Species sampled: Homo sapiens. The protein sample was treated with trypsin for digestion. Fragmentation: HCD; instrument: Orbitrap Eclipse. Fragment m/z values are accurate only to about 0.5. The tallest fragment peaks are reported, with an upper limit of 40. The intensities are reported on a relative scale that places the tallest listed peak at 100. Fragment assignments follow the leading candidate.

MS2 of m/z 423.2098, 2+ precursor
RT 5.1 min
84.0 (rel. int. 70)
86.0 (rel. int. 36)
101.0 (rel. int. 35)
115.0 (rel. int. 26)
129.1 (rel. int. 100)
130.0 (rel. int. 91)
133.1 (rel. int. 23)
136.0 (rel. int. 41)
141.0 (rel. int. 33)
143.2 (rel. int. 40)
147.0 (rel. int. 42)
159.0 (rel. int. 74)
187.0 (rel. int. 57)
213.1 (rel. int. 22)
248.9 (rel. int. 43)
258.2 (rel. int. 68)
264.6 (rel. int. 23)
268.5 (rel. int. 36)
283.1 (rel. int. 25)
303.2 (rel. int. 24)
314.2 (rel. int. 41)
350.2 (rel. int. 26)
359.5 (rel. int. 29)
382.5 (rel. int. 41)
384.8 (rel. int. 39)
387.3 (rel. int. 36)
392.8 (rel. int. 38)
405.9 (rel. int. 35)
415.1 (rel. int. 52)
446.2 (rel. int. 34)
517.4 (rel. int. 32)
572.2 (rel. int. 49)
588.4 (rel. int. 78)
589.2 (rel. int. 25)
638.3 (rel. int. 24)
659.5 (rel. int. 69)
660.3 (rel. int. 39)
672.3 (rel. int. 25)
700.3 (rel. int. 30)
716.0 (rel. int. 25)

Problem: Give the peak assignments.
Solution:
129.1	y1-H2O
588.4	y6
159.0	a2
659.5	y7
258.2	b3
187.0	b2
147.0	y1
314.2	y3-H2O
446.2	y4
517.4	y5
589.2	y6 isotope

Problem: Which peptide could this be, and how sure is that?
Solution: {"ADAAANQGK": 0.99}

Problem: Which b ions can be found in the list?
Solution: b2 and b3.

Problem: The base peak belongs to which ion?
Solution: Assignment for m/z 129.1: y1-H2O, i.e. the last residue (K), charge 1+ after loss of water.

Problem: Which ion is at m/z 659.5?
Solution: m/z 659.5 is due to y7, that is, the last 7 residues (AAANQGK), charge 1+.

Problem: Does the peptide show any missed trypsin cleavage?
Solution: None were missed.